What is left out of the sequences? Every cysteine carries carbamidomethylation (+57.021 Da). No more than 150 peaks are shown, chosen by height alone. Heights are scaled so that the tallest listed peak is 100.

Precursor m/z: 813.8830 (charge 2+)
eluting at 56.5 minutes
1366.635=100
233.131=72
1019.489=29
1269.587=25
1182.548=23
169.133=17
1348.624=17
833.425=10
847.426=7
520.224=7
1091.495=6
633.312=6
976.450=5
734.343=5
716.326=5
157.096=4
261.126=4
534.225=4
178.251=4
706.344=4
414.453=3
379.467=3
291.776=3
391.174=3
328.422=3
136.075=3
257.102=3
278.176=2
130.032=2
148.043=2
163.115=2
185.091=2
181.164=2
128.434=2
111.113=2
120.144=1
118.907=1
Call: M[Oxidation]IPSYGESLIEDEK
Match confidence: near certain, 99%
Lower-ranked matches: none
PTMs: oxidation on M1; Calculated monoisotopic mass: 1625.7495 Da; Precursor error: +1.2 ppm; Intensity explained: 78%; Backbone bonds with an ion: 7 of 13; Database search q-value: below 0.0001; Stretches of unproven order: M1-I2, G6-E7, S8-L9, E11-K14
Fragment matches: 136.08 Imm-Y, 157.10 int. PS-CO, 185.09 int. PS, 233.13 a2, 261.13 b2, 520.22 y4, 633.31 y5, 833.43 y7, 976.45 b9-H2O, 1019.49 y9, 1182.55 y10, 1269.59 y11, 1348.62 y12-H2O, 1366.64 y12

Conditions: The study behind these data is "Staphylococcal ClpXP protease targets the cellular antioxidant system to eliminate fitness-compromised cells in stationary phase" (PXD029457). The sample is from Staphylococcus aureus. Cleaved with trypsin. MS instrument: Orbitrap Fusion Lumos.